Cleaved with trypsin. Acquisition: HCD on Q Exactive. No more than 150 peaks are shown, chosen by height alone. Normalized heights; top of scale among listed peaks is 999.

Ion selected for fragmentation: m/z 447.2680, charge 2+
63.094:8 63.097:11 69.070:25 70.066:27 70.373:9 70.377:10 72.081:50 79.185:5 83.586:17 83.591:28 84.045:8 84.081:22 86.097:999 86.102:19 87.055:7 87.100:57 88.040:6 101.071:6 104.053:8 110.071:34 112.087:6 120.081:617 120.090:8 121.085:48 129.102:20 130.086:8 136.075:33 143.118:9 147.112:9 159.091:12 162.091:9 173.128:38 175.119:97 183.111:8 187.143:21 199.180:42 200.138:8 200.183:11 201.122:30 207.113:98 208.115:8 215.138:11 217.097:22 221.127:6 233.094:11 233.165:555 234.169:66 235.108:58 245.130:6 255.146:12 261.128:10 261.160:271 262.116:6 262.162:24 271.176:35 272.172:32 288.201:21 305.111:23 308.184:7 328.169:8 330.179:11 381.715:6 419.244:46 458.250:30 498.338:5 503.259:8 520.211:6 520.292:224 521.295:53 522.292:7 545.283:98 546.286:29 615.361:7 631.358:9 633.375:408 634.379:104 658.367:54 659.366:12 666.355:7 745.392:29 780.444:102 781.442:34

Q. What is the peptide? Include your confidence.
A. IFITMIR
P(correct): 99%
Competing matches: none in contention

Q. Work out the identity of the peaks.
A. 86.097 imm. L/I, 87.100 imm. L/I iso1, 104.053 imm. M, 112.087 imm. R-NH3, 120.081 imm. F, 121.085 imm. F iso1, 175.119 y1, 187.143 IT-CO internal, 215.138 IT internal, 233.094 TM internal, 233.165 a2, 234.169 a2 iso1, 245.130 MI internal, 261.160 b2, 262.162 b2 iso1, 271.176 y2-NH3, 288.201 y2, 308.184 y5-H2O^2, 419.244 y3, 503.259 y4-NH3, 520.292 y4, 521.295 y4 iso1, 615.361 y5-H2O, 633.375 y5, 634.379 y5 iso1, 780.444 y6, 781.442 y6 iso1

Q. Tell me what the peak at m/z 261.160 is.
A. What appears at m/z 261.160 is b2, namely the first 2 residues (IF), charge 1+.